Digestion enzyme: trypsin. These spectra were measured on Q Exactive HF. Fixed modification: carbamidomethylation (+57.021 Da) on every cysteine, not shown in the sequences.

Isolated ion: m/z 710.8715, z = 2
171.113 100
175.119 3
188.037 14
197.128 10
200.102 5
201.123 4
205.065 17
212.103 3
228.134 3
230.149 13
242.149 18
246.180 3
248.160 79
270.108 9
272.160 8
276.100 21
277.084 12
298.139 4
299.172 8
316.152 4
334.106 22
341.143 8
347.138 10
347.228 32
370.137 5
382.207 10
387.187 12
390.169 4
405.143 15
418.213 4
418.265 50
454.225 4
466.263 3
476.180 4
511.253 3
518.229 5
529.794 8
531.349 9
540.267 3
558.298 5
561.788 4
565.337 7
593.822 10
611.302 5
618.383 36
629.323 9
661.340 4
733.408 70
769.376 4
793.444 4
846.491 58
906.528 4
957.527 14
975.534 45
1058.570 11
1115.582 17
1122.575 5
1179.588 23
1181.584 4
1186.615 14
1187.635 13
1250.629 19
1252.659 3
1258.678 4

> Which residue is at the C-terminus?
Lysine, K.

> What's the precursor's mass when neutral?
Using (m/z − 1.00728) × 2, the mass is 1419.728 Da.

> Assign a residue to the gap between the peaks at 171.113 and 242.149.
The peaks are 71.036 apart, matching alanine (A) with residue mass 71.037.

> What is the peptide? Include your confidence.
VAAGM[Oxidation]ELDSIAVTK
Match confidence: 99%
Alternative assignments: -

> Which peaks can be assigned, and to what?
171.113 b2+; 200.102 int. AAG; 201.123 int. SI; 205.065 int. GM[Oxidation]; 230.149 y2-H2O+; 242.149 b3+; 248.160 y2+; 272.160 int. SIA; 276.100 int. AGM[Oxidation]; 277.084 int. M[Oxidation]E; 298.139 int. LDS-H2O; 299.172 b4+; 316.152 int. LDS; 334.106 int. GM[Oxidation]E; 347.138 int. AAGM[Oxidation]; 347.228 y3+; 382.207 b5-CH4SO+; 387.187 int. DSIA; 390.169 int. M[Oxidation]EL; 405.143 int. AGM[Oxidation]E; 418.265 y4+; 511.253 b6-CH4SO+; 531.349 y5+; 561.788 y10++; 618.383 y6+; 661.340 y13++; 733.408 y7+; 846.491 y8+; 957.527 y9-H2O+; 975.534 y9+; 1058.570 y10-CH4SO+; 1122.575 y10+; 1179.588 y11+; 1250.629 y12+

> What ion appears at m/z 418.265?
The peak at m/z 418.265 is y4+: the last 4 residues (AVTK), charge 1+.

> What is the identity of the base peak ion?
Ion: b2+. m/z: 171.113. Corresponds to the first 2 residues (VA), charge 1+.

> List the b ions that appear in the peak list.
b2, b3 and b4.

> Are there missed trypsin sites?
None present.